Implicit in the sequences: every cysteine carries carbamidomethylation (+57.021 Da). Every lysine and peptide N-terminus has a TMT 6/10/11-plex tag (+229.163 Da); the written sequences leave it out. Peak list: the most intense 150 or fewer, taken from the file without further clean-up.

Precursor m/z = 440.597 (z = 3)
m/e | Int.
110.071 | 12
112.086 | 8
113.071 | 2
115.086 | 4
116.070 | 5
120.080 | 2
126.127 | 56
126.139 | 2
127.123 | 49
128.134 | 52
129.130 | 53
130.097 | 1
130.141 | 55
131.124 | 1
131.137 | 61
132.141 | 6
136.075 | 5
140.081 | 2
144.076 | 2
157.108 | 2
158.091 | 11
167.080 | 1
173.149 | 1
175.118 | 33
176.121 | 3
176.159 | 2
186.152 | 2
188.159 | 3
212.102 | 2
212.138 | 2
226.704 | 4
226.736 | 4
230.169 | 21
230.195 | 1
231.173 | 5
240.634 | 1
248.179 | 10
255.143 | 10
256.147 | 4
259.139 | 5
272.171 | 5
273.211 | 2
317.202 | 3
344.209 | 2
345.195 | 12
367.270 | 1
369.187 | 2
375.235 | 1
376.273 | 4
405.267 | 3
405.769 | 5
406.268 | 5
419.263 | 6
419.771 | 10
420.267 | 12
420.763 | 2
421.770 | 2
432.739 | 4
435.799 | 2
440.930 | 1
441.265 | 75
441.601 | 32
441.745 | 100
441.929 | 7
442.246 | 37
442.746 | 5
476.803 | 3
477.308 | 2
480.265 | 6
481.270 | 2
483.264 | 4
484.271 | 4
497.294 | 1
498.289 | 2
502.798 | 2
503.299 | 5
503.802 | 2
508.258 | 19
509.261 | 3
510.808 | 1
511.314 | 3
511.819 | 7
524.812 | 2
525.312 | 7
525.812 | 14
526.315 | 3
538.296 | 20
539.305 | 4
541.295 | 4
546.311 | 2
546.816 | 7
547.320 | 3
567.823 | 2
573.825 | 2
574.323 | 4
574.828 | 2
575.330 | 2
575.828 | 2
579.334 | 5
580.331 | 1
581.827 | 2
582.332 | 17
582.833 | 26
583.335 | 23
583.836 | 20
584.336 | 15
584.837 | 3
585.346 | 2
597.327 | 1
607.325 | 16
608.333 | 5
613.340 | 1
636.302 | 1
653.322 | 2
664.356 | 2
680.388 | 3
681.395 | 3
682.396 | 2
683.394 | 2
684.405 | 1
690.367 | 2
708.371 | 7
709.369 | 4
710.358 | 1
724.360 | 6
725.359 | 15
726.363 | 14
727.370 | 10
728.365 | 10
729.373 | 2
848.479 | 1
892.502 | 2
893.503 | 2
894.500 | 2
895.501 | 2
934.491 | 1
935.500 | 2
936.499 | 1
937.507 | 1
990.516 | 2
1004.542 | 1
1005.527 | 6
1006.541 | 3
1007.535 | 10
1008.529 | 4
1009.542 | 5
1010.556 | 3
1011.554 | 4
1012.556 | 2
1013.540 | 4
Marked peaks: 175.118 is y1, 272.171 is y2, 483.264 is y4, 420.763 is y5 2+, 317.202 is b1, 480.265 is b2, 419.263 is b3 2+, 524.812 is b5 2+, 157.108 is y1-H2O, 158.091 is y1-NH3, 255.143 is y2-NH3, 369.187 is y3-NH3, 112.086 is imm. R-NH3, 136.075 is imm. Y, 230.169 is cleaved tag, 126.127 is tag reporter, 127.123 is tag reporter, 128.134 is tag reporter, 129.130 is tag reporter, 130.141 is tag reporter, 131.137 is tag reporter, 132.141 is tag reporter isotope, 176.121 is y1 isotope, 231.173 is cleaved tag isotope, 256.147 is y2-NH3 isotope, 481.270 is b2 isotope
Ranked matches: {"SYKPNPR": "almost certain"}
Molecular formula: C54[13C]8H100N14[15N]2O15 | Monoisotopic mass: 1318.7763 Da | Matched intensity: 36% | Bond coverage: 5 of 6 | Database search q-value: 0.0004 | Measured neutral mass: 1318.769 Da | Order not fixed by the main ion series: P4-N5

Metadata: The sample was taken from Arabidopsis thaliana. The sample: material: whole seedlings. Cleaved with trypsin. Fragmentation: HCD; instrument: Q Exactive.